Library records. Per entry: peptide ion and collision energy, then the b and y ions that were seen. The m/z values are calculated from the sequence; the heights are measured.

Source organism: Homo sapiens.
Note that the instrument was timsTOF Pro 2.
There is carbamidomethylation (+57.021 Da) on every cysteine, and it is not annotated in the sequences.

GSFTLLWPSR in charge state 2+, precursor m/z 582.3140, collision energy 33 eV
359.204 100 y3
393.177 60 b4
506.261 49 b5
545.283 57 y4
658.367 58 y5
771.451 65 y6
872.499 39 y7
902.477 5 b8
1019.567 28 y8

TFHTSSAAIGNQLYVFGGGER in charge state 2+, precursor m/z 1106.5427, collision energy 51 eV
386.182 85 b3
487.230 48 b4
574.262 100 b5
622.294 66 y6
661.294 93 b6
732.331 48 b7
803.368 39 b8
884.426 50 y8
916.452 46 b9
973.474 71 b10
1296.633 62 y12

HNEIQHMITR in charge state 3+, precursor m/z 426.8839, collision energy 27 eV
191.079 30 b3++
252.109 44 b2
276.167 61 y2
329.179 50 y5++
380.180 74 b6++
381.152 68 b3
389.251 94 y3
494.236 70 b4
520.291 54 y4
622.294 46 b5
657.350 100 y5
785.409 35 y6
898.493 4 y7

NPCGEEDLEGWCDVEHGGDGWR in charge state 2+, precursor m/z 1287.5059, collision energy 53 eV
372.134 32 b3
418.220 43 y3
558.198 39 b5
647.290 9 y6
687.240 56 b6
784.349 24 y7
802.267 50 b7
1012.460 13 y9
1287.495 100 b11
1287.517 45 y11

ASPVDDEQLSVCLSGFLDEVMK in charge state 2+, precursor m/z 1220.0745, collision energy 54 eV
842.353 90 b8
955.437 100 b9
1042.469 80 b10
1397.680 92 y12
1484.712 38 y13
1597.796 76 y14

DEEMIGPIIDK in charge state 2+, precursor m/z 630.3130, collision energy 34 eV
374.119 100 b3
375.224 48 y3
488.308 19 y4
505.160 13 b4
585.361 18 y5
642.382 44 y6
755.466 56 y7
886.507 36 y8
1015.549 15 y9

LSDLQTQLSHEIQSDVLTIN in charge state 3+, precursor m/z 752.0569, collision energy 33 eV
460.277 32 y4
557.293 31 b5
747.383 45 b13++
786.399 25 b7
848.413 100 b15++
897.947 40 b16++
899.483 34 b8
1002.547 49 y9
1365.701 39 b12

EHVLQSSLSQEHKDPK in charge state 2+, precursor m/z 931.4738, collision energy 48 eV
267.109 100 b2
359.193 67 y3
366.177 62 b3
479.261 79 b4
607.320 33 b5
624.346 44 y5
694.352 77 b6
753.389 20 y6
968.480 55 y8
1255.628 39 y11
1496.770 48 y13

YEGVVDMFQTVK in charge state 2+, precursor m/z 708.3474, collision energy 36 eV
293.113 67 b2
347.229 39 y3
350.135 100 b3
449.203 74 b4
475.287 61 y4
548.271 49 b5
622.356 32 y5
753.396 64 y6
868.423 26 y7
967.492 40 y8
1066.560 30 y9
1123.582 21 y10

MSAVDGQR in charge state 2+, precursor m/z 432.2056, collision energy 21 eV
219.080 71 b2
290.117 68 b3
360.199 17 y3
475.226 66 y4
574.294 44 y5
645.331 100 y6
732.363 52 y7

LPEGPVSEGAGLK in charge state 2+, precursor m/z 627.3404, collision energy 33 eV
340.187 100 b3
397.208 37 b4
574.320 35 y6
593.329 40 b6
661.352 43 y7
760.420 50 y8
809.404 62 b8
857.473 57 y9
866.425 33 b9
914.494 34 y10
937.463 58 b10
1043.537 27 y11

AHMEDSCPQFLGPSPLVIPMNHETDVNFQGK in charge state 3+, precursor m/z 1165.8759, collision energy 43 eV
593.304 91 y5
671.245 60 b6
758.846 83 y13++
815.388 91 y14++
831.276 33 b7
864.922 40 y15++
990.471 54 b18++
1062.033 52 y19++
1090.544 97 y20++
1147.086 60 y21++
1174.549 100 y10
1316.540 34 b11
1402.627 81 b25++
1516.685 37 y13

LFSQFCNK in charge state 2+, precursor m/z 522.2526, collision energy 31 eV
421.186 67 y3
568.255 51 y4
696.313 28 y5
783.345 65 y6
783.349 75 b6
930.414 100 y7

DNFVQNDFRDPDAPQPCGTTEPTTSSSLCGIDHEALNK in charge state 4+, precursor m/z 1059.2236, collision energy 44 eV
261.156 39 y2
377.146 70 b3
445.277 84 y4
476.214 64 b4
604.273 51 b5
626.273 59 b10++
718.315 49 b6
767.831 56 b13++
816.388 80 y15++
866.912 64 y16++
880.387 100 b15++
915.439 58 y17++
1008.929 74 b17++
1081.008 75 y20++
1136.512 58 b9
1156.542 34 y10
1189.534 47 y22++
1238.060 84 y23++
1251.539 25 b10
1269.626 51 y11
1439.615 6 b26++
1534.656 57 b13